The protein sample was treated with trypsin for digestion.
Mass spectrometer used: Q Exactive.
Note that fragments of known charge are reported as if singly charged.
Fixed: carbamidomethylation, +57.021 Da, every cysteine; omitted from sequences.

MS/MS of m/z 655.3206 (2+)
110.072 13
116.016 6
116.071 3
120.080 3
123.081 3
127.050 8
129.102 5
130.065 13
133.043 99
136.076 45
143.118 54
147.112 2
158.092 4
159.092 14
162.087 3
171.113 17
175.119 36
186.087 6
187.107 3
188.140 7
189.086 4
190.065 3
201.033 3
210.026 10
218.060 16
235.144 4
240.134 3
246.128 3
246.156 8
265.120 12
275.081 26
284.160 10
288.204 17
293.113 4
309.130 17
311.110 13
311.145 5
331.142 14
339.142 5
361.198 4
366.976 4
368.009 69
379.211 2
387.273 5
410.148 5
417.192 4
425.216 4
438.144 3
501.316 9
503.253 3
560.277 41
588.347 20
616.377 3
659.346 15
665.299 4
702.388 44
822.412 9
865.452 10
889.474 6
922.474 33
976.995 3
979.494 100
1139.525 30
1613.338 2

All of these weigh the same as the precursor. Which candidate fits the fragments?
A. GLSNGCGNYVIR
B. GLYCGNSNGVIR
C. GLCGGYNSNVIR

The answer is C, GLCGGYNSNVIR. Looking at matched b and y ions, we get 6 for A, 5 for B and 12 for C.

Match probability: 99%
Peaks accounted for: 133.043 imm C(cam), 136.076 imm Y, 143.118 a2, 158.092 y1-NH3, 171.113 b2, 175.119 y1, 190.065 int(CG-CO), 218.060 int(CG), 275.081 int(CGG), 288.204 y2, 331.142 b3, 387.273 y3, 438.144 int(CGGY), 501.316 y4, 588.347 y5, 702.388 y6, 865.452 y7, 922.474 y8, 979.494 y9, 1139.525 y10